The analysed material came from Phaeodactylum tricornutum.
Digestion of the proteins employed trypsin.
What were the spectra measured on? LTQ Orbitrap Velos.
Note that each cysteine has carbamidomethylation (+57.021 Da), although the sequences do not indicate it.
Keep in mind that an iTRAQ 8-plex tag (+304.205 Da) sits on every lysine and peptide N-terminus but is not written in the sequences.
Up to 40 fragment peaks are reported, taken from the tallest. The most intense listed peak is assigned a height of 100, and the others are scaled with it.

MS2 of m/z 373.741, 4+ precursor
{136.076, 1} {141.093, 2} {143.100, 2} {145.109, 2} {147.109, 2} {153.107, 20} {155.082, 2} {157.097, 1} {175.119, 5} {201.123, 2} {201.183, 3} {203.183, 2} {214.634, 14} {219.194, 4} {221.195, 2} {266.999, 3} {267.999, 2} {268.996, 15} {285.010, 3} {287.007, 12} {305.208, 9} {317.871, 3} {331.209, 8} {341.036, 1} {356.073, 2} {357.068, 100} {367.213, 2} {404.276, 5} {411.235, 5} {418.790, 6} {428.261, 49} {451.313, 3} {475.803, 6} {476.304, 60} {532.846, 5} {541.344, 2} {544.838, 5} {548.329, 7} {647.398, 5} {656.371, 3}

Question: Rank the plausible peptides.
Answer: {"VKDLPGVR": "99%"}

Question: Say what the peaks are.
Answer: 476.304 [b(3)++], 428.261 [y(4)], 214.634 [y(4)++], 331.209 [y(3)], 548.329 [internal KD], 418.790 [b(2)++], 404.276 [b(1)], 544.838 [y(7)++], 175.119 [y(1)], 532.846 [b(4)++], 411.235 [y(4)-NH3], 656.371 [y(6)], 541.344 [y(5)], 155.082 [internal PG], 157.097 [internal GV]

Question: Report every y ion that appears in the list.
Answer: y1, y3, y4, y5, y6 and y7.